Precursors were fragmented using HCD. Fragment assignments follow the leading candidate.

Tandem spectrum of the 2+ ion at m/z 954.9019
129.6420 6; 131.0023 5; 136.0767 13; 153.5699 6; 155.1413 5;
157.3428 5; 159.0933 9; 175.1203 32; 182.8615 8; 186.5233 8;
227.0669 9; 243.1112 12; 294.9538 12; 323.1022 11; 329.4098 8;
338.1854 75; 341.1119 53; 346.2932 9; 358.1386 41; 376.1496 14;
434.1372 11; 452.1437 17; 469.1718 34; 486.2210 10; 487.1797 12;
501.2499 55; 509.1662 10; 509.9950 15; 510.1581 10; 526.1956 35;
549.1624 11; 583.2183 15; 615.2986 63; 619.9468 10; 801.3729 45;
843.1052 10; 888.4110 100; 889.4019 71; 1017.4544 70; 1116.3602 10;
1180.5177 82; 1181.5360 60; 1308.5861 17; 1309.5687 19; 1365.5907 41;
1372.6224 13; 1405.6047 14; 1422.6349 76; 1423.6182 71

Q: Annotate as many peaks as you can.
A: 136.0767 is imm. Y | 159.0933 is imm. W | 175.1203 is y1 | 227.0669 is b2-18 | 243.1112 is int NQ | 338.1854 is y2 | 341.1119 is b3-18 | 358.1386 is int DNQ | 469.1718 is b4-18 | 487.1797 is b4 | 501.2499 is y3 | 526.1956 is b5-18 | 583.2183 is b6-18 | 615.2986 is y4 | 801.3729 is y5 | 888.4110 is y6 | 1017.4544 is y7 | 1180.5177 is y8 | 1308.5861 is y9 | 1365.5907 is y10 | 1405.6047 is y11-17 | 1422.6349 is y11

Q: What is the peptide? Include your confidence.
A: EDNQGGQYESWNYYR - firm

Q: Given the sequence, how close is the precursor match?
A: The computed m/z is 954.8928; the error is therefore +9.5 ppm.

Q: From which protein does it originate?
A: DnaJ homolog subfamily C member 10 (DNAJC10, Q8IXB1), residues 105 to 119.

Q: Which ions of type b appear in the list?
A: b4.

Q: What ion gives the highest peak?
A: The peak at m/z 888.4110 is the ion y6, which here means the last 6 residues (SWNYYR), charge 1+.